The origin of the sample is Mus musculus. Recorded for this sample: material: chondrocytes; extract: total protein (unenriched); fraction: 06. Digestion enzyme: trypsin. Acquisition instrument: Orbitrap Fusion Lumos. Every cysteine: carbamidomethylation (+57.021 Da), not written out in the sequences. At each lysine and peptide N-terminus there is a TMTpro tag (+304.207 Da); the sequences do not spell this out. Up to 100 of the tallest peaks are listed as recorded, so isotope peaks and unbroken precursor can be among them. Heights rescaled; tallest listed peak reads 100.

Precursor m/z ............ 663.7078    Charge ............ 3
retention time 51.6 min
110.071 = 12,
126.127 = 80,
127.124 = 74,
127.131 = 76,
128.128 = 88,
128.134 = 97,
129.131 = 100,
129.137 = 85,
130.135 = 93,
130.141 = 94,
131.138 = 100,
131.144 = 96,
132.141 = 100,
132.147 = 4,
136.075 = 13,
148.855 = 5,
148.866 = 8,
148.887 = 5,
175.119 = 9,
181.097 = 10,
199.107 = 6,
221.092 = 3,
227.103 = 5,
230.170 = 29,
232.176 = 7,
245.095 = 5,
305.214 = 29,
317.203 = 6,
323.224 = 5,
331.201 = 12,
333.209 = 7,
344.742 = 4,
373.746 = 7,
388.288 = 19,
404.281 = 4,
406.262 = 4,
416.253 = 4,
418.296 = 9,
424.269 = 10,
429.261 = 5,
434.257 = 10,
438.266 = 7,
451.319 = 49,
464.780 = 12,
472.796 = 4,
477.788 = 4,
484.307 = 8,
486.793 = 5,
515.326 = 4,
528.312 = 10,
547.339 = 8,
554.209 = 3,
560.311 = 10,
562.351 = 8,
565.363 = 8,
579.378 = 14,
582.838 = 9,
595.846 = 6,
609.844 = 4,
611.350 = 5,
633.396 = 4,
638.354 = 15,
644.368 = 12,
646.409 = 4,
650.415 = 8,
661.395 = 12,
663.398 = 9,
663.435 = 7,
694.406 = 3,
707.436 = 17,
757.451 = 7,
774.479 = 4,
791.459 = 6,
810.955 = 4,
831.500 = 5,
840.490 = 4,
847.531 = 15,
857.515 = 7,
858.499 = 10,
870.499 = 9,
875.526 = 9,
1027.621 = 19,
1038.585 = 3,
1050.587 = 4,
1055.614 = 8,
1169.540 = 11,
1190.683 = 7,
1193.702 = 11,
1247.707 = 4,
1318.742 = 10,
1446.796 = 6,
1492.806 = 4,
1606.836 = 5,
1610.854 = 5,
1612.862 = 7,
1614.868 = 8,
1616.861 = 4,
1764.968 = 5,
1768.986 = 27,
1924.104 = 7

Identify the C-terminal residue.
Lysine, i.e. K.

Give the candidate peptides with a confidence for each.
RAEITPM[Oxidation]YGAQK
Probability: 99%

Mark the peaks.
451.319	y1
579.378	y2
650.415	y3
707.436	y4
870.499	y5
661.395	b3
331.201	b3^2
774.479	b4
875.526	b5
438.266	b5^2
486.793	b6^2
560.311	b7^2
562.351	y2-NH3
1050.587	y7-CH4SO
515.326	b2-NH3
644.368	b3-NH3
757.451	b4-NH3
857.515	b5-H2O
858.499	b5-NH3
429.261	b5-H2O^2
477.788	b6-H2O^2
1055.614	b7-CH4SO
633.396	a3
847.531	a5
136.075	imm(Y)
305.214	intact tag
126.127	reporter ion
127.124	reporter ion
127.131	reporter ion
128.128	reporter ion
128.134	reporter ion
129.131	reporter ion
129.137	reporter ion
130.135	reporter ion
130.141	reporter ion
131.138	reporter ion
131.144	reporter ion
132.141	reporter ion
132.147	reporter ion

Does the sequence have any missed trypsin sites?
Yes, 1: after R1.